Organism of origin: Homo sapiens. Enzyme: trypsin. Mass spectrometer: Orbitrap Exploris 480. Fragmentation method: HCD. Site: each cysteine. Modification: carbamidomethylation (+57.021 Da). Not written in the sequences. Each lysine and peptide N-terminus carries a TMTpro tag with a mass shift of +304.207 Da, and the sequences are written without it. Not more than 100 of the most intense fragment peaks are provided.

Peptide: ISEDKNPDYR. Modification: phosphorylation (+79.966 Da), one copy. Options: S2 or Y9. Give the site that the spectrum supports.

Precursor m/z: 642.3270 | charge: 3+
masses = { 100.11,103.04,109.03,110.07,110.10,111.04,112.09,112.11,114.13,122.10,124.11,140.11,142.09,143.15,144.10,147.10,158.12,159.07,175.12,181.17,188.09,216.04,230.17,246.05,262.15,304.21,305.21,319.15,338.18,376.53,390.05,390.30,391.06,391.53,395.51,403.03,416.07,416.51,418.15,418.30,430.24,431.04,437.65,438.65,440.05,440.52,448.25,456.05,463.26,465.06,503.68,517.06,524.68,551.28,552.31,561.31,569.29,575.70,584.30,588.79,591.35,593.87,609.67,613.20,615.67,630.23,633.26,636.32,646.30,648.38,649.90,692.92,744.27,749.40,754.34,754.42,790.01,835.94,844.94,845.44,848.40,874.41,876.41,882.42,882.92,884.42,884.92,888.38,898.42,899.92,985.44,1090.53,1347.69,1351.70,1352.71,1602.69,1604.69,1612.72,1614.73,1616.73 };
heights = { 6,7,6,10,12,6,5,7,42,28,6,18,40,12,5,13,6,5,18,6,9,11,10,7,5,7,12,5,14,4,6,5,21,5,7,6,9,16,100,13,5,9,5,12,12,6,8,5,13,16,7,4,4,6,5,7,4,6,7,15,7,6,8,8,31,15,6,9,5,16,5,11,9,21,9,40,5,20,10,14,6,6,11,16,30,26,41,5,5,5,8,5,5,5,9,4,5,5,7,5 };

Fits Y9, not S2: y(2) at 418.15, b(4) at 749.40 and b(8)++ at 754.42. The site is Y9, and the peptide is written ISEDKNPDY(+79.97)R.

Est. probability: 0.99
Fragment assignments: [(175.12, "y(1) +R"), (418.15, "y(2) +Y(+79.97)"), (630.23, "y(4) +PD"), (744.27, "y(5) +N"), (588.79, "y(6)++ +K"), (646.30, "y(7)++ +D"), (754.34, "y(9)++ +SE"), (418.30, "b(1) +I"), (749.40, "b(4) +SED"), (591.35, "b(5)++ +K"), (648.38, "b(6)++ +N"), (754.42, "b(8)++ +PD"), (613.20, "y(4)-NH3"), (390.30, "a(1)"), (609.67, "precursor-H3PO4+++"), (636.32, "precursor-H2O+++"), (112.09, "imm. R-NH3"), (216.04, "imm. Y(ph)"), (305.21, "intact tag")]